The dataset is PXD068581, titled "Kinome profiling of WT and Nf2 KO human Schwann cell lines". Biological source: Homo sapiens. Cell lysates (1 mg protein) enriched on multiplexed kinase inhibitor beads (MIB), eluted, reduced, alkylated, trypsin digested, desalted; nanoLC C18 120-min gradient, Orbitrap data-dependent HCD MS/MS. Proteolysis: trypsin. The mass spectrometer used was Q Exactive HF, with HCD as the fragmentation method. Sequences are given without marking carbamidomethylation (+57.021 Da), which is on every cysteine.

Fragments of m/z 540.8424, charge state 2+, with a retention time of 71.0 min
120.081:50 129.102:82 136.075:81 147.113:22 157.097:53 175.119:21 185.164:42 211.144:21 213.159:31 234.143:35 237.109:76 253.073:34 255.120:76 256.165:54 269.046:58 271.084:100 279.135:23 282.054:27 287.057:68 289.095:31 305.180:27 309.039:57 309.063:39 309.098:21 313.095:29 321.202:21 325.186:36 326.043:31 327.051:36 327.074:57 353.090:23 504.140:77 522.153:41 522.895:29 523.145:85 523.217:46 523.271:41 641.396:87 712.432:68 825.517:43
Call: GVVLAPVQLGK (confidence 0.99)
PTMs: none | Theoretical neutral mass: 1079.6703 Da | Share of listed intensity explained: 25% | Cleavages seen: 5 of 10 | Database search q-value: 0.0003 | Protein: Cytoplasmic dynein 1 heavy chain 1 (DYNC1H1, Q14204) | Protein's organism: Homo sapiens | Neutral mass: 1079.670 Da | Order not shown by the fragments: G1-V2, P6-G10
Labelled peaks:
120.081 50 ?
129.102 82 a2
136.075 81 ?
147.113 22 y1
157.097 53 b2
175.119 21 ?
185.164 42 ?
211.144 21 ?
213.159 31 ?
234.143 35 ?
237.109 76 ?
253.073 34 ?
255.120 76 ?
256.165 54 b3
269.046 58 ?
271.084 100 ?
279.135 23 ?
282.054 27 ?
287.057 68 ?
289.095 31 ?
305.180 27 ?
309.039 57 ?
309.063 39 ?
309.098 21 ?
313.095 29 ?
321.202 21 y6++
325.186 36 int. PVQ
326.043 31 ?
327.051 36 ?
327.074 57 ?
353.090 23 ?
504.140 77 ?
522.153 41 ?
522.895 29 ?
523.145 85 ?
523.217 46 ?
523.271 41 ?
641.396 87 y6
712.432 68 y7
825.517 43 y8